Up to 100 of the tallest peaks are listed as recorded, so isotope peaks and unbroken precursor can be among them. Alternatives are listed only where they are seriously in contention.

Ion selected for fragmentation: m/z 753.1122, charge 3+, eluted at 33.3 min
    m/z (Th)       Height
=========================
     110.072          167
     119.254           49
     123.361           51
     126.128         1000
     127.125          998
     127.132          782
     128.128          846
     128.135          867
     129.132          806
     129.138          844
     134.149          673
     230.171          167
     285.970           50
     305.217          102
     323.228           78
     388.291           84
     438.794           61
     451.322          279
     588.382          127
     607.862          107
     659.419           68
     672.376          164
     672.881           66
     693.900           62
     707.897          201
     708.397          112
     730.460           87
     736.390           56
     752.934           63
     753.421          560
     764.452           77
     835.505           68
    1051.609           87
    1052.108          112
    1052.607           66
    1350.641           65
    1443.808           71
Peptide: [TMTpro]-K[TMTpro]SNFEEALAAHK[TMTpro], firm
Modifications: a TMTpro tag on the N-terminus, a TMTpro tag on K1 and a TMTpro tag on K12 | Elemental formula: C83[13C]21H168N20[15N]6O28 | Error: +4.4 ppm | Explained intensity: 83% | Backbone bonds with an ion: 7 of 11 | Organism: Mus musculus | Neutral mass: 2256.315 Da
What each peak is: 451.322: y1; 588.382: y2; 659.419: y3; 730.460: y4; 607.862: b5^2; 672.376: b6^2; 707.897: b7^2; 764.452: b8^2; 110.072: imm H; 305.217: intact tag; 126.128: reporter ion; 127.125: reporter ion; 127.132: reporter ion; 128.128: reporter ion; 128.135: reporter ion; 129.132: reporter ion; 129.138: reporter ion; 134.149: reporter ion; 672.881: b6^2 iso1; 708.397: b7^2 iso1

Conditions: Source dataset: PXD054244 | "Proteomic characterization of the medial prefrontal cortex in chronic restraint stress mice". Taxon: Mus musculus. Recorded for this sample: material: medial prefrontal cortex. Proteins were proteolysed with trypsin. Measurements were performed with Orbitrap Fusion Lumos as the instrument.